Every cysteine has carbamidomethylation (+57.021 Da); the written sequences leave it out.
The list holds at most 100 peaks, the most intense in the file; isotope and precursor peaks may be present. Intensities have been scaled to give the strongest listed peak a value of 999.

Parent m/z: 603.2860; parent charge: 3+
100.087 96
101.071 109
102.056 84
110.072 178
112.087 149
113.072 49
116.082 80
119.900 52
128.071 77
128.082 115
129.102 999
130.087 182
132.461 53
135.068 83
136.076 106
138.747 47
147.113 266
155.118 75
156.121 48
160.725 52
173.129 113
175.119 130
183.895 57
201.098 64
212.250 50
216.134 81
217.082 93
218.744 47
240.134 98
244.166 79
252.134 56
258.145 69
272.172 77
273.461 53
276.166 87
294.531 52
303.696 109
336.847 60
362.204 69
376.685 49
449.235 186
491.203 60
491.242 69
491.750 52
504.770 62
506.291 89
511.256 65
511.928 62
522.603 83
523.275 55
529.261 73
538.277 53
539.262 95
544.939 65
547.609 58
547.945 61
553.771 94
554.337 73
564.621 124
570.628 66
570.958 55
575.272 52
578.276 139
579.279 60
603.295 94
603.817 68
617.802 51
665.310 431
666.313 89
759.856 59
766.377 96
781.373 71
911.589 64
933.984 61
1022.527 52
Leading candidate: no confident match
Observed mass: 1806.836 Da

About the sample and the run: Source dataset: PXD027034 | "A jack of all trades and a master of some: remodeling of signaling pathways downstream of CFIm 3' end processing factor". Organism of origin: Homo sapiens. Recorded for this sample: material: cultured cells (cell line). Source instrument: Q Exactive HF.